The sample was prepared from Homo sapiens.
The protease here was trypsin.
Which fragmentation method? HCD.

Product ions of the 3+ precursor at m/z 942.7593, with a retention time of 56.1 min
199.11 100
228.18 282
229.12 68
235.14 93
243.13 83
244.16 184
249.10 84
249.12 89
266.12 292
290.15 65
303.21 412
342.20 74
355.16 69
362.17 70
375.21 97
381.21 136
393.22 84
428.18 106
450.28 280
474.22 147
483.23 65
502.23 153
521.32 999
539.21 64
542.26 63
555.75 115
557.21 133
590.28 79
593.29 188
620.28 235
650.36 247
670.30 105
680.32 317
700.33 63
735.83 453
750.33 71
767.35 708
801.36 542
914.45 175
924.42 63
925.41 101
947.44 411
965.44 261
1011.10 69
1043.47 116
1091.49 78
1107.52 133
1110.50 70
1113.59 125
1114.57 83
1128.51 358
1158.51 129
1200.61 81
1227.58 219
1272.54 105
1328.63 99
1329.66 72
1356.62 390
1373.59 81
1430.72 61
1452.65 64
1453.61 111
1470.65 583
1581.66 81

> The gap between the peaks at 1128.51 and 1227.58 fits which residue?
The observed gap, 99.07, agrees with the residue mass of valine (V), 99.07.

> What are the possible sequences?
HQPQEFPTYVEPTNDEIC[Trioxidation]EAFRK (confidence 90%)

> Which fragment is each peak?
{"303.21": "y2", "450.28": "y3", "521.32": "y4", "650.36": "y5", "801.36": "y6", "914.45": "y7", "1043.47": "y8", "1158.51": "y9", "1272.54": "y10", "1373.59": "y11", "1470.65": "y12", "735.83": "y12^2+", "266.12": "b2", "620.28": "b5", "767.35": "b6", "965.44": "b8", "483.23": "b8^2+", "1128.51": "b9", "1227.58": "b10", "1356.62": "b11", "1452.65": "y12-18", "1453.61": "y12-17", "249.10": "b2-17", "750.33": "b6-17", "947.44": "b8-18", "474.22": "b8-18^2+", "1110.50": "b9-18", "555.75": "b9-18^2+", "670.30": "b11-17^2+", "1328.63": "a11", "199.11": "int PT", "229.12": "int VE", "243.13": "int EI", "355.16": "int PQE", "362.17": "int PTY", "375.21": "int AFR", "428.18": "int PTND", "502.23": "int PQEF", "590.28": "int PTYVE", "700.33": "int PQEFPT"}

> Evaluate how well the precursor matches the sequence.
The m/z should be 942.7607 in theory, so the error is -1.5 ppm.